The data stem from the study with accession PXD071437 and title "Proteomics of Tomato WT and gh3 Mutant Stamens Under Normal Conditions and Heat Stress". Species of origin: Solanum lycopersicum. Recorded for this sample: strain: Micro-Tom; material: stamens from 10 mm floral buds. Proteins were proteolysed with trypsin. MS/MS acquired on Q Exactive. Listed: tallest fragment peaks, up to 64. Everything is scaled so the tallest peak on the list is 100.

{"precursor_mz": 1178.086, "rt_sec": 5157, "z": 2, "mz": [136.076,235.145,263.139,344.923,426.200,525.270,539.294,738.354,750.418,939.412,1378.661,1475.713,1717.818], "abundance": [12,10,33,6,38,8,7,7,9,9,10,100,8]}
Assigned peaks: 136.076 imm Y; 235.145 a2; 263.139 b2; 426.200 b3; 525.270 b4; 738.354 y14^2; 750.418 y8; 1378.661 y13; 1475.713 y14; 1717.818 y16
First choice: VYYVLNQPPEEWSGGVGFVSK (fairly high, 90%)
Formula: C111H159N25O32 | Monoisotopic mass: 2354.1583 Da | Intensity explained: 91% | Protein match: NADH-cytochrome b5 reductase (LOC101262269, A0A3Q7IM46) | Position in protein: 213-233 | Species: Solanum lycopersicum | Observed mass: 2354.157 Da | Residues whose order the peaks leave open: V1-Y2, N6-Q7, P9-S13, G14-K21